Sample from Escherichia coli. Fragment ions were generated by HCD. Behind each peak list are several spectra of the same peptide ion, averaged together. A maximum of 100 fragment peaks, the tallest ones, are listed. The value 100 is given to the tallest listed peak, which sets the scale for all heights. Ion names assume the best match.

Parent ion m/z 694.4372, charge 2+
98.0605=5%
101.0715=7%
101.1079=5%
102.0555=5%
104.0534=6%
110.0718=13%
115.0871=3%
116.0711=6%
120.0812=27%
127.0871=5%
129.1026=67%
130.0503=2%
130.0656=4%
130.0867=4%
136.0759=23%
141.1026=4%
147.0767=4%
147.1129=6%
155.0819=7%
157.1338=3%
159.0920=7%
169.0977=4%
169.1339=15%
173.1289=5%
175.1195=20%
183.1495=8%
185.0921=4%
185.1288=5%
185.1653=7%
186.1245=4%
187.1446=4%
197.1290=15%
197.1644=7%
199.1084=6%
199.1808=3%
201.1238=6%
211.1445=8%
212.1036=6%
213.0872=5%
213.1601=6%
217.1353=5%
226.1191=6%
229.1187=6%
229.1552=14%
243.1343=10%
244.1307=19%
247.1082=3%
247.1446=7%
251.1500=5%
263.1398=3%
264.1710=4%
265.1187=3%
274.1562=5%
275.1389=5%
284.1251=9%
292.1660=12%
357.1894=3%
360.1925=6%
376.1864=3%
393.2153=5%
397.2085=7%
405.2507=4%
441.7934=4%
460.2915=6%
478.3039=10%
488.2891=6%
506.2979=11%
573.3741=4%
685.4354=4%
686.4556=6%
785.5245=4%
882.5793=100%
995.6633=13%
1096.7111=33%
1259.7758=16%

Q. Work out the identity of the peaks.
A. 175.1195 y1; 460.2915 y4; 573.3741 y5; 686.4556 y6; 785.5245 y7; 882.5793 y8; 441.7934 y8^2; 995.6633 y9; 1096.7111 y10; 1259.7758 y11; 292.1660 b2; 393.2153 b3; 506.2979 b4; 274.1562 b2-18; 275.1389 b2-17; 376.1864 b3-17; 488.2891 b4-18; 101.1079 a1; 264.1710 a2; 478.3039 a4; 685.4354 p-18^2; 169.1339 int(PV-28); 183.1495 int(LP-28); 185.1653 int(VL-28); 197.1290 int(PV); 211.1445 int(LP); 213.1601 int(VL); 247.1082 int(YT-18); 265.1187 int(YT); 136.0759 imm Y

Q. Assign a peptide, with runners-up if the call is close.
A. KYTLPVLILTAR, near certain

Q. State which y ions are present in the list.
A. y1, y4, y5, y6, y7, y8, y9, y10 and y11.